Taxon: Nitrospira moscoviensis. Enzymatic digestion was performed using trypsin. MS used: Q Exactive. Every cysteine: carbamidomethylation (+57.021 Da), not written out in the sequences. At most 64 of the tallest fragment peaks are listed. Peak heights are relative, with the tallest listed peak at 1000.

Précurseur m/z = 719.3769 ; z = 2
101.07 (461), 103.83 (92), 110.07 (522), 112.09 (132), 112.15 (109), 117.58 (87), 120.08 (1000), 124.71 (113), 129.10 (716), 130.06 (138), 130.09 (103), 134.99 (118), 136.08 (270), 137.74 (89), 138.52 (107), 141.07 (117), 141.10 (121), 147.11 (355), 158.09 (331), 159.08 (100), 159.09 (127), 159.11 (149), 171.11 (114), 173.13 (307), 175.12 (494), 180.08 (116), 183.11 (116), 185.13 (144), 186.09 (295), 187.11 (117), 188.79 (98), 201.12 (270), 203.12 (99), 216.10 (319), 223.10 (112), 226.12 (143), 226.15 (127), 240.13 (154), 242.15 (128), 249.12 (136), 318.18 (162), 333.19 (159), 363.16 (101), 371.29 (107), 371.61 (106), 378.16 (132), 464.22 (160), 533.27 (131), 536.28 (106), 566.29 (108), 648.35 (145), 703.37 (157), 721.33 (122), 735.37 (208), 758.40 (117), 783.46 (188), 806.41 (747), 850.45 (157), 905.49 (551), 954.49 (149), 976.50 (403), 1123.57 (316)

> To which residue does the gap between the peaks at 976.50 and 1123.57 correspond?
The match is phenylalanine (F): gap 147.07, residue mass 147.07.

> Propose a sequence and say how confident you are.
VSQFAVASALMASR
P(correct): 99%
Other candidates: none

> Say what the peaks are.
101.07: immonium Q
112.09: immonium R-NH3
120.08: immonium F
158.09: y1-NH3
159.11: a2
175.12: y1
187.11: b2
242.15: internal-AVA
318.18: internal-FAV
333.19: y3
363.16: internal-SQF
464.22: y4
533.27: b5
648.35: y6
703.37: b7
735.37: y7
806.41: y8
905.49: y9
976.50: y10
1123.57: y11

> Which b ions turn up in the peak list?
b2, b5 and b7.

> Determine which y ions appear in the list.
y1, y3, y4, y6, y7, y8, y9, y10 and y11.

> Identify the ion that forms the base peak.
m/z 120.08 is assigned as immonium F, that is, the immonium ion of phenylalanine.

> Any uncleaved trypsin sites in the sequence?
It has none.